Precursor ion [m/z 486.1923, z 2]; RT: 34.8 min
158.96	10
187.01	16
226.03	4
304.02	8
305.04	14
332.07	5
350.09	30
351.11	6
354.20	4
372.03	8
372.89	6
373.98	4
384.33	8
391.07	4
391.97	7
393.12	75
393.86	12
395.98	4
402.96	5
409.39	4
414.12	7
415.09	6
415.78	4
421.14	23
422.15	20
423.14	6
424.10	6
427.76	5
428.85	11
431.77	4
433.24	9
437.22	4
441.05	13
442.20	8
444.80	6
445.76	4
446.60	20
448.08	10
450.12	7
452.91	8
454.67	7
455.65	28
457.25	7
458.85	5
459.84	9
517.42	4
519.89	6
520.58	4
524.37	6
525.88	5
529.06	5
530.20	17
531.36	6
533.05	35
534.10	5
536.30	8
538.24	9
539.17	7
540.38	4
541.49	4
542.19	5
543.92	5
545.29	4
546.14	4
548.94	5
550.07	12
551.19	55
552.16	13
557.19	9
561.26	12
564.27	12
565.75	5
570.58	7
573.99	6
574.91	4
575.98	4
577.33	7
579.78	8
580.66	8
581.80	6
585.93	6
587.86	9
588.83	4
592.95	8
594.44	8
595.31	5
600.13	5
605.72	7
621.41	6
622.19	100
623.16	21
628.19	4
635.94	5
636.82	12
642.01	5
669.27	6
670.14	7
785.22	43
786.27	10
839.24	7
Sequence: DAYAEKC[Carbamidomethyl]N[Deamidated]
Match confidence: very high
Lower-ranked matches: none
PTMs: carbamidomethylation on C7 and deamidation on N8 | Molecular formula: C39H58N10O17S | Mass error: -0.2 ppm | Matched intensity: 43% | Backbone bonds with an ion: 5 of 7 | Protein's organism: Schizosaccharomyces pombe
Fragment annotation: 158.96 (a2), 187.01 (b2), 332.07 (b3-H2O), 350.09 (b3), 351.11 (b3 M+1), 393.12 (y6++), 421.14 (b4), 422.15 (y3), 423.14 (y3 M+1), 428.85 (y7++), 550.07 (b5), 551.19 (y4), 552.16 (y4 M+1), 622.19 (y5), 623.16 (y5 M+1), 785.22 (y6), 786.27 (y6 M+1), 839.24 (y7-NH3)

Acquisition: Sample source (organism): Schizosaccharomyces pombe OY26. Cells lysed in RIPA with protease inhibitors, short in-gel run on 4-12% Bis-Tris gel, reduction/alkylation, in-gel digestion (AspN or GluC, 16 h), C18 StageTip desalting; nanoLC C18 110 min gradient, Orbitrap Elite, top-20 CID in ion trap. The sample: strain: oy26; material: whole cell lysate; extract: in-gel digest with AspN. Proteins were subjected to digestion with Asp-N. The instrument was LTQ Orbitrap Elite, and the fragmentation method was CID. Fragment tolerance: 0.5 m/z.